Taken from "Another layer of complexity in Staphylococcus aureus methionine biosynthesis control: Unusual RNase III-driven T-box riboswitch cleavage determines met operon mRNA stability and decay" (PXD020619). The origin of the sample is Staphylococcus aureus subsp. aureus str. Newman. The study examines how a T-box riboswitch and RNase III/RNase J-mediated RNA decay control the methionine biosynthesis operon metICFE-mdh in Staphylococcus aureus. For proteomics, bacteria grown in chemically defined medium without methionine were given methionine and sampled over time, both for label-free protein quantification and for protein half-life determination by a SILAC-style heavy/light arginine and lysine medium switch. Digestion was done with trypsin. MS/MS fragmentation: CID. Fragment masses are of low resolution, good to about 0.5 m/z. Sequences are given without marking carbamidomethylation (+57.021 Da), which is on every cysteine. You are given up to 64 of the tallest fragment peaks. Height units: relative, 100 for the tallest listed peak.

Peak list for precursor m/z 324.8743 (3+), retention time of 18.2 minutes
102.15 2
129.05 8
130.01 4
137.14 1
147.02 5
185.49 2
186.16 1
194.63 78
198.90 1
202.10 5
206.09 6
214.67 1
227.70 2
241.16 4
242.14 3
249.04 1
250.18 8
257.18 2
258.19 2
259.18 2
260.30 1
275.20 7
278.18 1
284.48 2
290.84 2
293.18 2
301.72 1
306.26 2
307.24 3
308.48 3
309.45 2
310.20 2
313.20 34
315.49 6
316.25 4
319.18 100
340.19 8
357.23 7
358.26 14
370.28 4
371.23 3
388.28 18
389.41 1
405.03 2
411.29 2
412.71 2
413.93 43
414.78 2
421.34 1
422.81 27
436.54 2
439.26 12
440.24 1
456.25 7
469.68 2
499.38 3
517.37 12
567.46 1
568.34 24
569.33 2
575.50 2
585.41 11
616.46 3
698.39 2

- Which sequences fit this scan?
  KEVVELKK (prob. 99%)

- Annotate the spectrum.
  y1 147.02
y3++ 194.63
b2-NH3 241.16
y4-H2O++ 250.18
y2-H2O 257.18
y2 275.20
precursor-H2O+++ 319.18
b3-NH3 340.19
b3 357.23
y6++ 358.26
y3-H2O 370.28
y3 388.28
y3 iso1 389.41
b7++ 413.93
y7++ 422.81
b4-NH3 439.26
b4-NH3 iso1 440.24
b4 456.25
y4 517.37
b5 585.41
y5 616.46

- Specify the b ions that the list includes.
  b3, b4, b5 and b7.

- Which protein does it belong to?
  Small ribosomal subunit protein uS2 (rpsB, A6QGF6), residues 132 to 139.

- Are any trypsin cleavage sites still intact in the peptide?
  Missed cleavage count: 2; located after K1 and K7.